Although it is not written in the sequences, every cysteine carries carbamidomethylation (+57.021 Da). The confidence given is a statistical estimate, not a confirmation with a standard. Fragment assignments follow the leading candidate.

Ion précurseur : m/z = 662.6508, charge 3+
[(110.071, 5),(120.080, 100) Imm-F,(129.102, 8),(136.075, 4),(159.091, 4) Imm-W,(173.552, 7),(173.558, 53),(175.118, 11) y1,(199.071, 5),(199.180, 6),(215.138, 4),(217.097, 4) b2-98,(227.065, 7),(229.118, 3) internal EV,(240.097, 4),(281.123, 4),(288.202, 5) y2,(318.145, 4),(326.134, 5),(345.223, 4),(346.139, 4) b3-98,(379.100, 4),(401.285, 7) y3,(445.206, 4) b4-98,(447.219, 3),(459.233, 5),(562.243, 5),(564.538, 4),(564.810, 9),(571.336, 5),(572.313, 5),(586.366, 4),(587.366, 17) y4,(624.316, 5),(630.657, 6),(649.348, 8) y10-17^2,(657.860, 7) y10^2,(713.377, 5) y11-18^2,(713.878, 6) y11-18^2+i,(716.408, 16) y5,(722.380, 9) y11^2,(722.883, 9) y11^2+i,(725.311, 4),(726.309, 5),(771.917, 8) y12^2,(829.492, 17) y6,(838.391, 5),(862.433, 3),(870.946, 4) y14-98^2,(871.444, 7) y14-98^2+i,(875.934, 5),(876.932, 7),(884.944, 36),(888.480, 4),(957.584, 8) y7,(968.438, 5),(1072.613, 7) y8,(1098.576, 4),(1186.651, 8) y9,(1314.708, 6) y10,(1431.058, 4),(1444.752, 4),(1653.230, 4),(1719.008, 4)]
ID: FS[Phospho]EVEQNDKLEWLIR
Confidence in the match: 0.99
Also possible: none in contention
Mass error: +0.5 ppm
Cleavages seen: 12 of 14
Residues the ladder does not order: F1-E3

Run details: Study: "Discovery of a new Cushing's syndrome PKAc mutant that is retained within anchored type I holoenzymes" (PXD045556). The study's record names Escherichia coli and Homo sapiens. This study characterises a Cushing's syndrome driver mutation in the PKA catalytic subunit (PKAc W196G). These runs measure autophosphorylation of wild-type and W196G PKAc proteins purified from E. coli, comparing tryptic digests of the two forms by quantitative mass spectrometry. Sample conditions: material: purified recombinant PKA catalytic subunit; genotype: PKAc W196G; method: nano-LC C18, Orbitrap Fusion, HCD DDA.